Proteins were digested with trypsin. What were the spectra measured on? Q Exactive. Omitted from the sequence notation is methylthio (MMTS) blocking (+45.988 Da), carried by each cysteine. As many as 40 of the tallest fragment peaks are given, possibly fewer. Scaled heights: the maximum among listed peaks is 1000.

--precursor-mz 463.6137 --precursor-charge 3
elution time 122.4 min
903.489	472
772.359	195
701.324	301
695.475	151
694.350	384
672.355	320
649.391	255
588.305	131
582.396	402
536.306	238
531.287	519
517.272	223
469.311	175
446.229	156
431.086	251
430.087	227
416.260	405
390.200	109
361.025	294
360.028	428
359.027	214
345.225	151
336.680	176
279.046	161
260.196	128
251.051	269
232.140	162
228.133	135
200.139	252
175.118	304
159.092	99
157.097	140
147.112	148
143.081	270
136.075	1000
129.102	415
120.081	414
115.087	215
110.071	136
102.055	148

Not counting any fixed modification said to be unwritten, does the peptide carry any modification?
Modifications to report: none.

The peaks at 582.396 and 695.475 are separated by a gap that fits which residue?
The step is 113.079; leucine or isoleucine (L/I) has residue mass 113.084 and matches it.

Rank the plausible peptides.
KNLIILYDAIGR
Match probability: 99%

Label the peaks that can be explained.
y1: 175.118
y2: 232.140
y3: 345.225
y4: 416.260
y5: 531.287
y6: 694.350
b4: 469.311
b5: 582.396
b6: 695.475
y8-17: 903.489
Y immonium: 136.075

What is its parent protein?
Importin subunit beta-2 (KAP104, P38217), residues 561 to 572.

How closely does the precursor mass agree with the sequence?
Calculation gives m/z 463.6135, hence an error of +0.4 ppm.